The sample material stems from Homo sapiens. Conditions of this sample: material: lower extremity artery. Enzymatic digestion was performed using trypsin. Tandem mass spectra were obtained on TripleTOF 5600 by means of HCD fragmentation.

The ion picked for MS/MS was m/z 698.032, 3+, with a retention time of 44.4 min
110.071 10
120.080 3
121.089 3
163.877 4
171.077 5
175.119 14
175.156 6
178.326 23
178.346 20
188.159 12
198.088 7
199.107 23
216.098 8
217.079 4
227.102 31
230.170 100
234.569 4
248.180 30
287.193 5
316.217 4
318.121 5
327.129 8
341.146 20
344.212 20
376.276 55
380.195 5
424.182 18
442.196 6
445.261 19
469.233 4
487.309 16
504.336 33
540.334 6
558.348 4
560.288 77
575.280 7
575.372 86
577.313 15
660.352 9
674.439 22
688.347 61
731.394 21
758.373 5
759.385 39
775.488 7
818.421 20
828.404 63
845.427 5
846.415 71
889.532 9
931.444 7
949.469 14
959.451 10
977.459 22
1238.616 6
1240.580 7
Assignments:
- 376.276: y1+
- 504.336: y2+
- 575.372: y3+
- 674.439: y4+
- 775.488: y5+
- 889.532: y6+
- 344.212: b1+
- 445.261: b2+
- 560.288: b3+
- 688.347: b4+
- 759.385: b5+
- 846.415: b6+
- 977.459: b7+
- 487.309: y2-NH3+
- 558.348: y3-NH3+
- 828.404: b6-H2O+
- 959.451: b7-H2O+
- 316.217: a1+
- 660.352: a4+
- 731.394: a5+
- 818.421: a6+
- 949.469: a7+
- 198.088: internal-NT-H2O
- 199.107: internal-PE-CO
- 216.098: internal-NT
- 227.102: internal-PE
- 341.146: internal-PEN
- 442.196: internal-PENT
- 230.170: cleaved tag
Hits:
* (+229.16)-NTDQASMPENTVAQK(+229.16) (99%)
Modifications: a TMT 6/10/11-plex tag on the N-terminus and a TMT 6/10/11-plex tag on K15
Elemental formula: C81[13C]8H148N22[15N]2O31S
Calculated monoisotopic mass: 2091.0672 Da
Bond coverage: 13 of 14
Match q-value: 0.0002
From protein: Myosin-10 (MYH10, P35580)
Protein positions: 366-380
Neutral mass: 2091.074 Da